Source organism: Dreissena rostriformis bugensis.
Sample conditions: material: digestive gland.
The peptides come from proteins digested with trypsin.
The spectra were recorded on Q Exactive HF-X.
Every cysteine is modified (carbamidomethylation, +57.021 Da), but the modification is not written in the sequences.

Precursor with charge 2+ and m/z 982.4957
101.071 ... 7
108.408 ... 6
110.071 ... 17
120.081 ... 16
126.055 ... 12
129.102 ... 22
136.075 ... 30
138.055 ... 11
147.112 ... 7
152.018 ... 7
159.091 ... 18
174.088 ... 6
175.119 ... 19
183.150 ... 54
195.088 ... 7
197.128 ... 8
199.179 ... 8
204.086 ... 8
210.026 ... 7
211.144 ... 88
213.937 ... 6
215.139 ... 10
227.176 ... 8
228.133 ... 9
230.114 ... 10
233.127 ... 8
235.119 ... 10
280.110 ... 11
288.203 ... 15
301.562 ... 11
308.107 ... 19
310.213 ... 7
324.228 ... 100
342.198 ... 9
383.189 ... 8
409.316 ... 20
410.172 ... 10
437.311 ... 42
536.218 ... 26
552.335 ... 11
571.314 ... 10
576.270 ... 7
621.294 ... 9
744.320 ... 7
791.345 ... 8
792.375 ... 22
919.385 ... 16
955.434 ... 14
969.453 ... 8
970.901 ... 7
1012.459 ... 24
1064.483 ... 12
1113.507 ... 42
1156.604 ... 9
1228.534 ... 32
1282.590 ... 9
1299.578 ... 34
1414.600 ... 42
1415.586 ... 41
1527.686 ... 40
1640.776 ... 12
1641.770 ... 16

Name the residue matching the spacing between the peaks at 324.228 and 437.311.
The observed gap, 113.083, agrees with the residue mass of leucine or isoleucine (L/I), 113.084.

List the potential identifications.
IPILLDADTGYGNFNNAR
Conf.: 99%

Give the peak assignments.
b3 = 324.228, b2 = 211.144, a2 = 183.150, b4 = 437.311, y10 = 1113.507, y13 = 1414.600, y14 = 1527.686, y12 = 1299.578, y11 = 1228.534, imm(Y) = 136.075, y9 = 1012.459, y7 = 792.375, a4 = 409.316, y1 = 175.119, y15 M+1 = 1641.770, imm(F) = 120.081, y8 = 955.434, y15 = 1640.776, IL-CO internal = 199.179, IL internal = 227.176

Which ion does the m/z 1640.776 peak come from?
The peak at m/z 1640.776 belongs to y15, i.e. the last 15 residues (LLDADTGYGNFNNAR), charge 1+.